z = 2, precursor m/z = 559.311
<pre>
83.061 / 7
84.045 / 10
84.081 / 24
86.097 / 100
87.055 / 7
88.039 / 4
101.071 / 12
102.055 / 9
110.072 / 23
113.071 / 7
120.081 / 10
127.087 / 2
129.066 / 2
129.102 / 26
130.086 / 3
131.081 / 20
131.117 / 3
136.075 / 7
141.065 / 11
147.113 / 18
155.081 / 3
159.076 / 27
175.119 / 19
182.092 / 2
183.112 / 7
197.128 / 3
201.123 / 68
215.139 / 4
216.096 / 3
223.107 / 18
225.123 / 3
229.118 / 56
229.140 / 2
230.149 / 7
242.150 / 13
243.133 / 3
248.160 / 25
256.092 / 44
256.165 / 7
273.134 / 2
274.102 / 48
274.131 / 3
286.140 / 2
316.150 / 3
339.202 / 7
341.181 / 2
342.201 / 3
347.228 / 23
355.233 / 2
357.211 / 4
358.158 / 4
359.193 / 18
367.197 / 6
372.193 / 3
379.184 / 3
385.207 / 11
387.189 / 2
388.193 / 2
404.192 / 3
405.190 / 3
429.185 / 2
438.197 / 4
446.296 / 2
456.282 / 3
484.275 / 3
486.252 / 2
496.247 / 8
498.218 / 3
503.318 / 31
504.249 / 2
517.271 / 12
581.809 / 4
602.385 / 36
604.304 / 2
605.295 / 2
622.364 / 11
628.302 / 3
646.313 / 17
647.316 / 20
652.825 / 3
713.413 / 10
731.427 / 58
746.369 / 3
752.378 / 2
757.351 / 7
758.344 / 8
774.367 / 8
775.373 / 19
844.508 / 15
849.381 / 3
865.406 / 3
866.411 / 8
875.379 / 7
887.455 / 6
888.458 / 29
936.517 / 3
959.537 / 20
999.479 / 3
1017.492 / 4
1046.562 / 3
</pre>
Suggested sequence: ASDIEVGVVTK, 0.99
Modifications: none
Chemical formula: C48H84N12O18
Share of listed intensity explained: 67%
Order not fixed by the main ion series: none
Peak labels:
86.097: imm(L/I)
201.123: int. VT
731.427: y7
229.118: int. DI
274.102: b3
256.092: b3-H2O
602.385: y6
503.318: y5
159.076: b2
129.102: y1-H2O
248.160: y2
84.081: imm(K-NH3)
347.228: y3
131.081: a2
959.537: y9
147.113: y1
359.193: a4
844.508: y8
385.207: int. EVGV
141.065: b2-H2O
84.045: imm(E-H2O)
713.413: y7-H2O
102.055: imm(E)
230.149: y2-H2O
256.165: int. VGV
183.112: int. VT-H2O
357.211: y7-H2O 2+
215.139: int. IE-CO
358.158: int. DIE
88.039: imm(D)
130.086: y1-NH3
316.150: int. SDI
1046.562: y10
243.133: int. IE
342.201: int. IEV
498.218: b5-H2O
225.123: int. IE-H2O
446.296: y4
355.233: int. VGVV
387.189: b4
286.140: int. EVG

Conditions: Organism: Toxoplasma gondii GT1. The proteins underwent trypsin digestion. The instrument was Q Exactive Plus.